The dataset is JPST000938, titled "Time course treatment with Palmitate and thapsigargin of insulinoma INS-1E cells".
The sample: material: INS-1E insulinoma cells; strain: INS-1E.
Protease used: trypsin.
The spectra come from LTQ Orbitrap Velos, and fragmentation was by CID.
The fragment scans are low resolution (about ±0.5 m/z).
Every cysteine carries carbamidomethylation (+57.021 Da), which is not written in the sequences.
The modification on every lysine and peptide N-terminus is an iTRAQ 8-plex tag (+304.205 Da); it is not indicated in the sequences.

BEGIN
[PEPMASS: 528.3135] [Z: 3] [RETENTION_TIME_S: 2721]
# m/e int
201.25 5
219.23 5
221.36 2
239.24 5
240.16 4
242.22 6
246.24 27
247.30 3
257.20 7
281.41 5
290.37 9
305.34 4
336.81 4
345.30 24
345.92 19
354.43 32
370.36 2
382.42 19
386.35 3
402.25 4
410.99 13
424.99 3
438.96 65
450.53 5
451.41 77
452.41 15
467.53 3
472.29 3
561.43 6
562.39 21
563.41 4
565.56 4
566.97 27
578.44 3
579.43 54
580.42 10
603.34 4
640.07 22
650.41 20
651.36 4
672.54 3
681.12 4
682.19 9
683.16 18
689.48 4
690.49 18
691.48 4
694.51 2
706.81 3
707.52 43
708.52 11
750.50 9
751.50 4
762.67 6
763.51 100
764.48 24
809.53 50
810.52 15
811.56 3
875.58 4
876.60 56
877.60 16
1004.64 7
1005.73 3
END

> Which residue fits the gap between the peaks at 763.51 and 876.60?
Gap 113.09: leucine or isoleucine (L/I), residue mass 113.08.

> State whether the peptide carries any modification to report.
Negative.

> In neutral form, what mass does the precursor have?
In daltons, 1581.919, from (m/z − 1.00728) × 3.

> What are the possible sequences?
TDELIQQK (98%)

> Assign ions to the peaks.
{"y1 +K": 451.41, "y2 +Q": 579.43, "y2 2+": 290.37, "y3 +Q": 707.52, "y3 2+": 354.43, "y4 2+ +I": 410.99, "y5 2+ +L": 467.53, "b3 +TDE": 650.41, "b4 +L": 763.51, "b4 2+": 382.42, "b5 +I": 876.60, "b5 2+": 438.96, "b6 +Q": 1004.64, "b7 2+ +Q": 566.97, "y2-H2O": 561.43, "y2-NH3": 562.39, "y3-H2O": 689.48, "y3-NH3": 690.49, "y1 isotope": 452.41, "y2-NH3 isotope": 563.41, "y2 isotope": 580.42, "b3 isotope": 651.36, "y3-NH3 isotope": 691.48, "y3 isotope": 708.52, "b4 isotope": 764.48, "b5 isotope": 877.60, "b6 isotope": 1005.73}